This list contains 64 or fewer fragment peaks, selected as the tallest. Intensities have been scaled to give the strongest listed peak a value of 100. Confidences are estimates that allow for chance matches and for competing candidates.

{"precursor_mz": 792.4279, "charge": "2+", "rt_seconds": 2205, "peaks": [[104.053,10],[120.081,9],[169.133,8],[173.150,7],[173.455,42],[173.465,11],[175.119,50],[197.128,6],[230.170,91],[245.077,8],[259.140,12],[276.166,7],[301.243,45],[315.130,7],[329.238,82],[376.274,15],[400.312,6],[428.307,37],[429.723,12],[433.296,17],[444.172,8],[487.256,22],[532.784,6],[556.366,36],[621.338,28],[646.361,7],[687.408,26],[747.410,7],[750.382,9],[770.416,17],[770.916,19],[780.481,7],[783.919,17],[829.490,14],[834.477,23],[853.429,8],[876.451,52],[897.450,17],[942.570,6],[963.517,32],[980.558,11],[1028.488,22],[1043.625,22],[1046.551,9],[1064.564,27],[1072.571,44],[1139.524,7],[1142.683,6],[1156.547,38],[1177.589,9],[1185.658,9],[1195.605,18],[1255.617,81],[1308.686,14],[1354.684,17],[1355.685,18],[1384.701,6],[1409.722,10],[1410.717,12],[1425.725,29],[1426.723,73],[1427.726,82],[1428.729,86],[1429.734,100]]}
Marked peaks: y(1) +R = 175.119, y(2) +T = 276.166, y(5) +TML = 621.338, y(6) +E = 750.382, y(7) +F = 897.450, y(8) +M = 1028.488, y(9) +Q = 1156.547, y(10) +V = 1255.617, b(1) +[+229.1629]-V = 329.238, b(2) +V = 428.307, b(3) +Q = 556.366, b(4) +M = 687.408, b(5) +F = 834.477, b(6) +E = 963.517, b(7) +T = 1064.564, b(8) +M = 1195.605, b(9) +L = 1308.686, y(2)-17 = 259.140, y(9)-17 = 1139.524, b(7)-18 = 1046.551, b(8)-18 = 1177.589, a(1) = 301.243, a(2) = 400.312, prec-17^2 = 783.919, imm. M = 104.053, imm. F = 120.081, cleaved tag = 230.170
Interpretation: [+229.1629]-VVQMFETMLTR
Estimated confidence: 99%
Mods: a TMT 6/10/11-plex tag on the N-terminus | Matched intensity: 48% | Bond coverage: 10 of 10 | Taxon: Homo sapiens | Stretches of unproven order: none

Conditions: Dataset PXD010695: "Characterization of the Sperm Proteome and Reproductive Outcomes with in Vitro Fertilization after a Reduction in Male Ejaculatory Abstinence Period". Biological source: Homo sapiens. Conditions of this sample: material: sperm from semen; clinical group: normal. Proteins were cut into peptides with trypsin. Fragmentation: HCD; instrument: Orbitrap Fusion.